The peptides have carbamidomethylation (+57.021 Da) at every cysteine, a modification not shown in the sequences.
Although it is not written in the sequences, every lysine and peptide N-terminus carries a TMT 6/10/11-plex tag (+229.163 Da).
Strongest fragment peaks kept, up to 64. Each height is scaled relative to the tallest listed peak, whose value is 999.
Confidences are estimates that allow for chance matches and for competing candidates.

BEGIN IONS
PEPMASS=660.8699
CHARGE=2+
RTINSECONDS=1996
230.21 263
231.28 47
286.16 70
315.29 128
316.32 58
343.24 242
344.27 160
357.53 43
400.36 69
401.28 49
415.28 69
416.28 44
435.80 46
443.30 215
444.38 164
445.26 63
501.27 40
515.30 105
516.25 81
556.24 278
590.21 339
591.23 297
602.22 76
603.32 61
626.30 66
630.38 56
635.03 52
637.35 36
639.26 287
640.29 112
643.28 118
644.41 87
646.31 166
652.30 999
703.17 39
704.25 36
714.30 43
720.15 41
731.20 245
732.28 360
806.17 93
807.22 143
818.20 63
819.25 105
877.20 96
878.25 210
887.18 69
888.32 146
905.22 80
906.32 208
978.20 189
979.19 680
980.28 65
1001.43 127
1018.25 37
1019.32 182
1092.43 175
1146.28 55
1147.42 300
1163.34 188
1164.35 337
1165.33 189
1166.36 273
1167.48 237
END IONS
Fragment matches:
mz,ion
590.21,y5
806.17,y7 +SE
877.20,y8 +A
978.20,y9 +T
343.24,b1 +L
515.30,b3 +TA
602.22,b4 +S
731.20,b5 +E
818.20,b6 +S
905.22,b7 +S
286.16,y2-NH3
315.29,a1
Leading candidate: LTASESSLQR
Confidence: 99%
Runners-up: nothing close
PTMs: only the fixed ones
Chemical formula: C52[13C]4H98N15[15N]O20
Calculated mass: 1319.7248 Da
Intensity explained: 17%
Bond coverage: 7 of 9
Protein: Early endosome antigen 1 (Eea1, Q8BL66)
Location: 353-362
Organism: Mus musculus
Measured neutral mass: 1319.725 Da
Order not shown by the fragments: L8-R10

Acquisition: Sample: Mus musculus. Peptides were produced with trypsin as the protease. Which fragmentation method? CID. Fragments were measured at unit resolution, so match them within 0.5 m/z.